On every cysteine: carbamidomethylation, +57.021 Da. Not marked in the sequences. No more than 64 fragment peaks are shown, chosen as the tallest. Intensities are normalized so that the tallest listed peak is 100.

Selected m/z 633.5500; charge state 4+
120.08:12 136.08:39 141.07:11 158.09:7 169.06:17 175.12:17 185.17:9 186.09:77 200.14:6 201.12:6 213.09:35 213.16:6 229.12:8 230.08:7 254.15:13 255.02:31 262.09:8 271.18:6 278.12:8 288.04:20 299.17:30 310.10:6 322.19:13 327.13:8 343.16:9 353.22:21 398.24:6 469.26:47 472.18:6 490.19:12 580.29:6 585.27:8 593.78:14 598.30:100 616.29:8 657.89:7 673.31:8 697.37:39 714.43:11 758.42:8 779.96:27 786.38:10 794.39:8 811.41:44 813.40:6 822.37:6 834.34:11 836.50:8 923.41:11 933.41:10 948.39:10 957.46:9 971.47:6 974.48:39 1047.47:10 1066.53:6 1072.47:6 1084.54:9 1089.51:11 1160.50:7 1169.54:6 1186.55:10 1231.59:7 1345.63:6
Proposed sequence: ANIVAYHDSIM(ox)NPDYNVEFFR [99%]
Calculated monoisotopic mass: 2530.1587 Da; Precursor mass error: +4.8 ppm; Share of listed intensity explained: 69%; Bond coverage: 13 of 20; Protein's organism: Homo sapiens; Order taken from the database: A1-N2, A5-S9, M11-N12, P13-D14
Interpreted peaks:
y4: 598.30
b2: 186.09
y3: 469.26
y6: 811.41
y5: 697.37
y7: 974.48
immonium Y: 136.08
int. PD: 213.09
b3: 299.17
y1: 175.12
b2-NH3: 169.06
y9^2: 593.78
y2: 322.19
int. NPDY: 490.19
immonium F: 120.08
y9: 1186.55
int. IV-CO: 185.17
int. NVE: 343.16
y7-NH3: 957.46
b10: 1084.54
int. M(ox)N: 262.09
y6-NH3: 794.39
int. VE: 229.12
int. NPD: 327.13
int. YN: 278.12
a2: 158.09
a3: 271.18
y4-H2O: 580.29
y8-NH3: 1072.47
b4: 398.24
b12: 1345.63
int. SI: 201.12
b10-H2O: 1066.53
int. IV: 213.16
b9: 971.47

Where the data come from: The origin of the sample is Homo sapiens. Digestion enzyme: trypsin. Fragmented using HCD.